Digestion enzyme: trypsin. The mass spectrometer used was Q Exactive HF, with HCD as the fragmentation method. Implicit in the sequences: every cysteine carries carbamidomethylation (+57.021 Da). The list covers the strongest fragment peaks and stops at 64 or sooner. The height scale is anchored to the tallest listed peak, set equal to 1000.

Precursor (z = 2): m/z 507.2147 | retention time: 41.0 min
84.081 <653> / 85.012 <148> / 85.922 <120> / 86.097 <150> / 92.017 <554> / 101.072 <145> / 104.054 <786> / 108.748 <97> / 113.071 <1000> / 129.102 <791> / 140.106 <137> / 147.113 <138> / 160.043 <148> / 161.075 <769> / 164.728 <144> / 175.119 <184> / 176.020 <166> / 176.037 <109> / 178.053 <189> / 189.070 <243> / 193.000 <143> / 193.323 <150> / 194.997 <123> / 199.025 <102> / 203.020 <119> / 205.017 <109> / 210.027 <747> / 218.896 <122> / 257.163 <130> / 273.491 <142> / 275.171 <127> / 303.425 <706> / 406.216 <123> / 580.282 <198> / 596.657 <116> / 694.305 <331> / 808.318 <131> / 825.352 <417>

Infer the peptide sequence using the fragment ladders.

In neutral form, the 2+ precursor at m/z 507.2147 has a mass of 1012.415 Da.

y series read C-terminus first; origin at water plus a proton (19.018):
y1 147.113: +128.095 = K
y2 275.171: +128.058 = Q
y3 406.216: +131.045 = M
y5 580.282: +174.066 = a gap consistent with S + S
y6 694.305: +114.023 = N
y7 825.352: +131.047 = M
Subtract the last y ion from the whole peptide (MH+): 188.07 = a gap that may be G + M, or S + T (this step gives no order)

Combined: [188.07]MN[174.066]MQK. These steps give only the mass of each gap.

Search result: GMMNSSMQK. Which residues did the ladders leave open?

GM weighs 188.062, for the gap of 188.07.
SS weighs 174.064, for the gap of 174.066.
The peptide's calculated mass is 1012.414 Da.

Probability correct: 0.99
Peaks accounted for:
y1 147.113
y2 275.171
y3 406.216
y5 580.282
y6 694.305
y7 825.352
b2 189.070
y1-H2O 129.102
y2-H2O 257.163
y7-NH3 808.318
a2 161.075
immonium K-NH3 84.081
immonium Q 101.072
immonium M 104.054